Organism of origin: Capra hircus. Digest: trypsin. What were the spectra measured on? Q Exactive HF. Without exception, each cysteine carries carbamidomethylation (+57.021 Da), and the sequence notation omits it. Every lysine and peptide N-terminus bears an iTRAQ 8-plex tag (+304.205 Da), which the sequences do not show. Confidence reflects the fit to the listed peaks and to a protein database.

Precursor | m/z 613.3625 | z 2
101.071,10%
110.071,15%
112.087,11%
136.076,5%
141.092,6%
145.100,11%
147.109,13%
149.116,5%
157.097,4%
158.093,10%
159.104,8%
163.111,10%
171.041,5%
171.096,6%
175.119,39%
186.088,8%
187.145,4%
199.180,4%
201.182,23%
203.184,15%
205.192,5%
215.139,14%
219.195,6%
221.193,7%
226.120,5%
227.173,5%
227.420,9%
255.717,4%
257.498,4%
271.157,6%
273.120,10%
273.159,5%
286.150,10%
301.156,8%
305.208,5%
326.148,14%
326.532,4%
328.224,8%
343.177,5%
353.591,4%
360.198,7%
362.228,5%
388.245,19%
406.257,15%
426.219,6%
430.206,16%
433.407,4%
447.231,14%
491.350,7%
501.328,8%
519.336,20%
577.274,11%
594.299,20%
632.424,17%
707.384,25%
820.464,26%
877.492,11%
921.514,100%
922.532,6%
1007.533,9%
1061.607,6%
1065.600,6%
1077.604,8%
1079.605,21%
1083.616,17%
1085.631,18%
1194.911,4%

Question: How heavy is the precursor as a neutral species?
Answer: Neutral mass: 1224.710 Da; formula: (m/z − 1.00728) × 2.

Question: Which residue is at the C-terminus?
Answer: The residue is arginine (R).

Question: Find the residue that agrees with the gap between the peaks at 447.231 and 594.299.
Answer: That is a gap of 147.068, so it matches phenylalanine (F) (residue mass 147.068).

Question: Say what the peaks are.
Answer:
175.119 y1
360.198 y3
447.231 y4
594.299 y5
707.384 y6
820.464 y7
406.257 b1
519.336 b2
632.424 b3
158.093 y1-NH3
286.150 y2-NH3
343.177 y3-NH3
430.206 y4-NH3
577.274 y5-NH3
501.328 b2-H2O
491.350 a2
273.120 internal SGQ
101.071 immonium Q
112.087 immonium R-NH3

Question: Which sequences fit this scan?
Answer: TLLFSGQR 0.98

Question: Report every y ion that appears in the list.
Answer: y1, y3, y4, y5, y6 and y7.

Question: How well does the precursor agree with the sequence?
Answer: With a calculated m/z of 613.3639, the error comes to -2.3 ppm.

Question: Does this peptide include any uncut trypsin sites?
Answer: No missed sites.